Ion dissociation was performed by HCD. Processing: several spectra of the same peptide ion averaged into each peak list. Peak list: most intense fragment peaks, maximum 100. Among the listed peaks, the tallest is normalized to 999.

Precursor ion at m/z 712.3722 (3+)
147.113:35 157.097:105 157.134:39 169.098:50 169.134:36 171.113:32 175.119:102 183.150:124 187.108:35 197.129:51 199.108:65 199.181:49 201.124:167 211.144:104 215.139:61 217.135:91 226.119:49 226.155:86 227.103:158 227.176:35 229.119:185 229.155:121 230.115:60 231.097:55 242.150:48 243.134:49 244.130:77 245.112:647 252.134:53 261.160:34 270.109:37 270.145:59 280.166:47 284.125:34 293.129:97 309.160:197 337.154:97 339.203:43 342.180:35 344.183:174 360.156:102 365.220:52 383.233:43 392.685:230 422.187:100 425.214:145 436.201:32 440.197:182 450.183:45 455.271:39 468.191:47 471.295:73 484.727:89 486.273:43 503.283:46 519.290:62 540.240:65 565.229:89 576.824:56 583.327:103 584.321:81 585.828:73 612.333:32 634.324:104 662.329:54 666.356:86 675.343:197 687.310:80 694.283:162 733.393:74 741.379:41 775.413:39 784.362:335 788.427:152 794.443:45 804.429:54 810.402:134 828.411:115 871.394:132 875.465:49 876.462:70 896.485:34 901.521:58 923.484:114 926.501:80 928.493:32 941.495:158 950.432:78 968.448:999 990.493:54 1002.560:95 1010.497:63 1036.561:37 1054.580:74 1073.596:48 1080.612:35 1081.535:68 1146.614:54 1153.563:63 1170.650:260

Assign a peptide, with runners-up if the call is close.
LGIEQAESLLLPSPFDYSR
ID confidence: confident

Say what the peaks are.
171.113 = b2; 175.119 = y1; 360.156 = internal PFD; 392.685 = y6++; 425.214 = y3; 436.201 = y7++; 484.727 = y8++; 540.240 = y4; 612.333 = b6; 687.310 = y5; 741.379 = b7; 784.362 = y6; 810.402 = b8-H2O; 828.411 = b8; 871.394 = y7; 923.484 = b9-H2O; 941.495 = b9; 950.432 = y8-H2O; 968.448 = y8; 1036.561 = b10-H2O; 1054.580 = b10; 1081.535 = y9